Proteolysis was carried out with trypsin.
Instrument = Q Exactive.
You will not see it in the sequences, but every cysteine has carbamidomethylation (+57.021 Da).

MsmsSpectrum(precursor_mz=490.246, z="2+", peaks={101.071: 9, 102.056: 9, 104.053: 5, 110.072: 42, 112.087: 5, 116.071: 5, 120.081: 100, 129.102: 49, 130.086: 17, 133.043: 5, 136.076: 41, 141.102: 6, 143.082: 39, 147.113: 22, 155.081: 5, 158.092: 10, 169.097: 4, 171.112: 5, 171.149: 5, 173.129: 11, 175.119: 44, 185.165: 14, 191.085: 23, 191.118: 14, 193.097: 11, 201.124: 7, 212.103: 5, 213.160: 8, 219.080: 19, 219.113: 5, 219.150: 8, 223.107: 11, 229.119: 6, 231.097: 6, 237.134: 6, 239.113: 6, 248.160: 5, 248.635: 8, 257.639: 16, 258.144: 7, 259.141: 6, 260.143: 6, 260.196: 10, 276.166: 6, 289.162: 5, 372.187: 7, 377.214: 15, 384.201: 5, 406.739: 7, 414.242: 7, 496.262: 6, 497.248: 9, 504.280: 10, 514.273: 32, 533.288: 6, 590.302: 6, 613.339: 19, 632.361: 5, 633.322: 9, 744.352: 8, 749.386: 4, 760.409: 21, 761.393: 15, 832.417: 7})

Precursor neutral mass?
With 1.00728 as the proton mass, (m/z − 1.00728) × 2 = 978.477 Da.

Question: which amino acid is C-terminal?
Arginine, written R.

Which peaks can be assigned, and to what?
175.119 y1; 504.280 y4; 633.322 y5; 832.417 y7; 219.113 b2; 158.092 y1-NH3; 744.352 y6-NH3; 372.187 y6-H2O 2+; 191.118 a2; 101.071 imm. Q; 102.056 imm. E; 112.087 imm. R-NH3; 120.081 imm. F

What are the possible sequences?
FAQETLDR
Est. probability: 99%

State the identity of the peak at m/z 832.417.
Peak m/z 832.417 -> y7: the last 7 residues (AQETLDR), charge 1+.